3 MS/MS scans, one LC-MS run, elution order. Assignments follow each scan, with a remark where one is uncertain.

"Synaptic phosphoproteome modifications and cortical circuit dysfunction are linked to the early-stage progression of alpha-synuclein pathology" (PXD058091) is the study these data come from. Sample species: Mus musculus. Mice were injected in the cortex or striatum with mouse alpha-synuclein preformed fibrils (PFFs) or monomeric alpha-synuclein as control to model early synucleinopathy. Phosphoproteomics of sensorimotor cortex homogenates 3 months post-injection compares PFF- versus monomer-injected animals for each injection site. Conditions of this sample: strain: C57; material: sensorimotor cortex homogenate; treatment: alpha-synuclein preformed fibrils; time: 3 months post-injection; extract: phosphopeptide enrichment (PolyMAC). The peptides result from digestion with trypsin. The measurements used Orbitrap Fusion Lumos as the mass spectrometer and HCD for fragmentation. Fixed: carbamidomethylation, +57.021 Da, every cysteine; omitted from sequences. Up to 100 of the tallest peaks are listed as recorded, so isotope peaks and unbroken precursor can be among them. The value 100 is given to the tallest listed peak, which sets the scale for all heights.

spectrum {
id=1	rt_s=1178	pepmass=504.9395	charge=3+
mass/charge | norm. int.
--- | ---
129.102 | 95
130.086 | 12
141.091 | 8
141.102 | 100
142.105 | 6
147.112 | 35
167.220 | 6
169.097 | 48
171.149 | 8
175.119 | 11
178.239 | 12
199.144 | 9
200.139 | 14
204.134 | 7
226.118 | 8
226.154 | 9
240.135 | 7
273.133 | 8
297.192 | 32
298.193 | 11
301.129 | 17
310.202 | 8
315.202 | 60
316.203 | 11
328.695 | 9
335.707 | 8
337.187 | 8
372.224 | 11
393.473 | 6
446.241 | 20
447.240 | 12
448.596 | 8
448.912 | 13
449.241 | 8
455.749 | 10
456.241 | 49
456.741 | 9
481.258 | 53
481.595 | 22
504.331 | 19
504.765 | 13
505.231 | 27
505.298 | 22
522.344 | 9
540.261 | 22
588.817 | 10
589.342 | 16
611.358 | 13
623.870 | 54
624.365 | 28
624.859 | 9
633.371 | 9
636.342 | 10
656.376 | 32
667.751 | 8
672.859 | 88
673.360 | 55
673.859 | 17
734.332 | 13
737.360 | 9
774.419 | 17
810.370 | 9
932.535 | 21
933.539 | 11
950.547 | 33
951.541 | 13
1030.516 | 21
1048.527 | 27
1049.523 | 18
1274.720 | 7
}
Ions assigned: 129.102 y1-H2O; 130.086 y1-NH3; 141.102 a2; 142.105 a2 isotope; 147.112 y1; 169.097 b2; 200.139 y2-H2O; 226.154 int. KP; 297.192 y3-H2O; 298.193 y3-H2O isotope; 315.202 y3; 316.203 y3 isotope; 328.695 y6++; 337.187 b4; 446.241 y4; 447.240 y4 isotope; 448.912 y12+++; 481.258 y13+++; 481.595 y13+++ isotope; 588.817 y10++; 623.870 y12-H3PO4++; 656.376 y6; 672.859 y12++; 673.360 y12++ isotope; 673.859 y12++ 2nd isotope; 734.332 int. PKS[Phospho]PLM; 950.547 y9-H3PO4; 1030.516 y9-H2O; 1048.527 y9; 1049.523 y9 isotope
First choice: APPAKPKS[Phospho]PLMPAK
Posterior probability: 99%
Close rivals: none
Mods: phosphorylation on S8
Precursor neutral mass: 1511.797 Da
Order not shown by the fragments: P3-A4, P6-S8, P9-L10, P12-A13

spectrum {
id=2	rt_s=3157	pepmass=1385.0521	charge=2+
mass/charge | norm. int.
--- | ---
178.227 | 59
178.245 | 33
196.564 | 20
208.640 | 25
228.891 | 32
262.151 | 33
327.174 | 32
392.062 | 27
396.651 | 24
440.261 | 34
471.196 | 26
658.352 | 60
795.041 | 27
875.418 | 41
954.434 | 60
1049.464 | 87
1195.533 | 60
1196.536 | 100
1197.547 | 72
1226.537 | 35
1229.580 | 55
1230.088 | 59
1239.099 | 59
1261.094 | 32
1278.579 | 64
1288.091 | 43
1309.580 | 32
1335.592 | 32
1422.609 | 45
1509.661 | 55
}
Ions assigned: 262.151 y2; 658.352 y6; 1049.464 y10; 1278.579 y12; 1335.592 y13; 1422.609 y14; 1509.661 y15
First choice: GNS[Phospho]LDSDECSLSSGTQSSGCPVAESR with an M+2 precursor
Posterior probability: 35%
Close rivals: GNSLDS[Phospho]DECSLSSGTQSSGCPVAESR with an M+2 precursor, 30%; GNSLDSDECS[Phospho]LSSGTQSSGCPVAESR with an M+2 precursor, 25%
Precursor neutral mass: 2768.090 Da (M+2 peak)

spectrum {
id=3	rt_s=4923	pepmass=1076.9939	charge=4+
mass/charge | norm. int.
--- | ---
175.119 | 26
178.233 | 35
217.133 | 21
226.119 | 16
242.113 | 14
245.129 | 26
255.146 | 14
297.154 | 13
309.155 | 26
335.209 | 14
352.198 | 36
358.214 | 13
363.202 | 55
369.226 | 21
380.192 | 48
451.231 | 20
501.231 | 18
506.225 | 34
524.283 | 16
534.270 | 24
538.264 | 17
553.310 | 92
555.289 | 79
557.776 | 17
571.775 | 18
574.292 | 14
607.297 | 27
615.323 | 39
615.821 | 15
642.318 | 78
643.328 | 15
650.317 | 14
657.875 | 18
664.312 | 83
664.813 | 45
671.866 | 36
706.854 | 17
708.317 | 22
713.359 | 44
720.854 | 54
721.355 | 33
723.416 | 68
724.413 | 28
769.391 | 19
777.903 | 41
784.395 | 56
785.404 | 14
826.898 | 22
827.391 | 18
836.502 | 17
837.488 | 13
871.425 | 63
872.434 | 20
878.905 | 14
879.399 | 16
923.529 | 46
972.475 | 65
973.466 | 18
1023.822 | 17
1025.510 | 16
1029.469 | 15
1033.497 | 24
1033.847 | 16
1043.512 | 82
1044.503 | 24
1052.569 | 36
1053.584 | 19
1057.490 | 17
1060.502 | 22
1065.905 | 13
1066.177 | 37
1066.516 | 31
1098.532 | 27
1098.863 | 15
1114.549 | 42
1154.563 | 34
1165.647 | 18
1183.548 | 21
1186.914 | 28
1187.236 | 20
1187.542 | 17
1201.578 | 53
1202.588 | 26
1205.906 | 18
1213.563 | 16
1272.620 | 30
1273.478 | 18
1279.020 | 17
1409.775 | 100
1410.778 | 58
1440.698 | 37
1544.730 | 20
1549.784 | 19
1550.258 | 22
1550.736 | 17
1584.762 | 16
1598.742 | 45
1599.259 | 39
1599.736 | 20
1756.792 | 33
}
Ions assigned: 175.119 y1; 255.146 y2-NH3; 352.198 y3-NH3; 369.226 y3; 553.310 y5; 723.416 y7; 724.413 y7 isotope; 836.502 y8; 923.529 y9; 1052.569 y10; 1165.647 y11; 1273.478 b12-H3PO4; 1409.775 y13; 1410.778 y13 isotope
First choice: GSLDS[Phospho]DNDDEKDPQHSSNATHHADKIPFLESLGLPSPPR with an M+1 precursor
Posterior probability: 35%
Close rivals: GS[Phospho]LDSDNDDEKDPQHSSNATHHADKIPFLESLGLPSPPR with an M+1 precursor, 20%; GSLDSDNDDEKDPQHS[Phospho]SNATHHADKIPFLESLGLPSPPR with an M+1 precursor, 10%; GSLDSDNDDEKDPQHSS[Phospho]NATHHADKIPFLESLGLPSPPR with an M+1 precursor, 10%; something unlisted, 25%
Precursor neutral mass: 4303.946 Da (M+1 peak)